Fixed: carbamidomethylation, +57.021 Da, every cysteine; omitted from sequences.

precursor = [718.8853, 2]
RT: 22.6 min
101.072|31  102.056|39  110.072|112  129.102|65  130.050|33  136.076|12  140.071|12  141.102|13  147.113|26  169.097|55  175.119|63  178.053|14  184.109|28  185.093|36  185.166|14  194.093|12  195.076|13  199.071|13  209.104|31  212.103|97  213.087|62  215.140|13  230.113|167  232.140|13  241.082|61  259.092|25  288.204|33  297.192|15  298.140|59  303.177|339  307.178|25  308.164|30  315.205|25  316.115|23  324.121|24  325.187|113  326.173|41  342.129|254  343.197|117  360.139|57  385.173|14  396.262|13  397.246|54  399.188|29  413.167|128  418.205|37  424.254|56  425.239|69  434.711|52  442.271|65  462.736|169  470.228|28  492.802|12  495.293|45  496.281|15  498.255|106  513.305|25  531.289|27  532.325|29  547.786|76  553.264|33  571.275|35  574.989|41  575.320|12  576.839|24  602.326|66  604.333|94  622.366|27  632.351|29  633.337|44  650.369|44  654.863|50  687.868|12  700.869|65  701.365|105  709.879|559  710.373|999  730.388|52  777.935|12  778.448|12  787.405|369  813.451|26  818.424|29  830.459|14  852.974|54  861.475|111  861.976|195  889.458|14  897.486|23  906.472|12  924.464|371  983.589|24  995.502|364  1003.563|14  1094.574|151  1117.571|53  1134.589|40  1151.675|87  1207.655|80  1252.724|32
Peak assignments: 175.119 = y1 +R | 232.140 = y2 +G | 303.177 = y3 +A | 418.205 = y4 +D | 531.289 = y5 +L | 602.326 = y6 +A | 730.388 = y7 +Q | 787.405 = y8 +G | 924.464 = y9 +H | 462.736 = y9++ | 995.502 = y10 +A | 498.255 = y10++ | 1094.574 = y11 +V | 547.786 = y11++ | 1207.655 = y12 +L | 604.333 = y12++ | 230.113 = b2 +QT | 343.197 = b3 +L | 442.271 = b4 +V | 513.305 = b5 +A | 650.369 = b6 +H | 906.472 = b9 +GQA | 1134.589 = b11 +LD | 212.103 = b2-H2O | 213.087 = b2-NH3 | 325.187 = b3-H2O | 326.173 = b3-NH3 | 424.254 = b4-H2O | 425.239 = b4-NH3 | 495.293 = b5-H2O | 496.281 = b5-NH3 | 632.351 = b6-H2O | 633.337 = b6-NH3 | 818.424 = b8-NH3 | 889.458 = b9-NH3 | 1117.571 = b11-NH3 | 101.072 = a1 | 315.205 = a3 | 622.366 = a6 | 709.879 = parent-H2O++ | 710.373 = parent-NH3++ | 209.104 = AH internal | 215.140 = TL internal | 110.072 = immonium H
Best candidate: QTLVAHGQALDAGR
Estimated probability: 0.99
Other contenders: none in contention
Modifications: none
Chemical formula: C60H101N21O20
Intensity explained: 69%
Bond coverage: 12 of 13
Protein match: Breast cancer anti-estrogen resistance protein 1 (BCAR1, P56945)
Observed mass: 1435.756 Da

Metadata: In terms of species, the sample is from Homo sapiens. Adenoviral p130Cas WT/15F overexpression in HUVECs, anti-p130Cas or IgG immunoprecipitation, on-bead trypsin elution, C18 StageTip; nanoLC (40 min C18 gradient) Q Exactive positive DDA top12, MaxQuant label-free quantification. Experimental condition: strain: HUVEC; material: endothelial cell lysate immunoprecipitate; treatment: VEGF; time: 60 min; method: nanoLC-MS/MS Q Exactive, label-free DDA. The spectra were recorded with HCD fragmentation.